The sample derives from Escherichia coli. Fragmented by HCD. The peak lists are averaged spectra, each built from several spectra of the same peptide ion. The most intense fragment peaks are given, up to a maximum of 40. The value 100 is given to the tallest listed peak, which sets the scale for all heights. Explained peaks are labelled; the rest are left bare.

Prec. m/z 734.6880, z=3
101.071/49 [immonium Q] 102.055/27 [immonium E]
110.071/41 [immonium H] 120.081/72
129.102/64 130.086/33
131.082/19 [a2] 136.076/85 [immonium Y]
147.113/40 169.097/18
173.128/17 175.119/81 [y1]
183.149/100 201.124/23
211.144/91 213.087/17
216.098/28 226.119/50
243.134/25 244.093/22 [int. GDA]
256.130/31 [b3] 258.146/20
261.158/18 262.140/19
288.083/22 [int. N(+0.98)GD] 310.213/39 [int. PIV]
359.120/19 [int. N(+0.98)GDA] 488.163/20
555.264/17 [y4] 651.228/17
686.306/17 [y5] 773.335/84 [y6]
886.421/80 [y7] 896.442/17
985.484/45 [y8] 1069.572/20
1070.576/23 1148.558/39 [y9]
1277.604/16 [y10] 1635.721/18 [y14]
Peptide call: SAPIVVN(+0.98)GDAEYVISMQHDR - very strong
Formula: C94H148N26O33S; Explained intensity: 51%; Cleavages seen: 10 of 19